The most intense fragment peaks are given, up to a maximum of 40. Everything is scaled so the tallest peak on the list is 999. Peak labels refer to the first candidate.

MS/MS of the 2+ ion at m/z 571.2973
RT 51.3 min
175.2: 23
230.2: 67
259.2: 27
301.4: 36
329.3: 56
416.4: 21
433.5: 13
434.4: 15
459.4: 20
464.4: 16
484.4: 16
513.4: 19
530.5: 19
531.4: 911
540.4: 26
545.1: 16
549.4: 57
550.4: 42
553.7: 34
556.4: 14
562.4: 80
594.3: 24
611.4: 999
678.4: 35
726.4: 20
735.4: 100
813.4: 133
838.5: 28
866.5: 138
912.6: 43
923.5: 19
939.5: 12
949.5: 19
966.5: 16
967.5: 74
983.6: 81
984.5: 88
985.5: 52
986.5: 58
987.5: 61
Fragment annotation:
ion	m/z
y1	175.2
y5	611.4
y6	726.4
y7	813.4
b1	329.3
b2	416.4
b3	531.4
b4	678.4
b5	735.4
b6	866.5
b7	967.5
y2-NH3	259.2
y5-NH3	594.3
b7-H2O	949.5
a1	301.4
a6	838.5
precursor-H2O++	562.4
Possible identities:
#1 (+229.16)-VSDFGMTR [99%]
Molecular formula: C46[13C]4H81N12[15N]O15S; Calculated monoisotopic mass: 1140.5800 Da; Error: +0.0 ppm; Backbone bonds with an ion: 7 of 7; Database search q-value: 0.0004; Observed mass: 1140.580 Da

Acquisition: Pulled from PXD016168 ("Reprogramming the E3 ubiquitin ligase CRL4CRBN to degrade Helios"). Species: Homo sapiens. Sample conditions: run type: fraction series; strain: Jurkat; material: cells; health: T-cell acute lymphoblastic leukemia cell line; time: 4 hours; tmt channels: vehicle (DMSO) x3, ALV1 1 µM, ALV2 1 µM; fraction: 24. The digesting enzyme was trypsin. For these measurements the instrument was Orbitrap Fusion Lumos and fragmentation was done by CID. Fragment masses are of low resolution, good to about 0.5 m/z.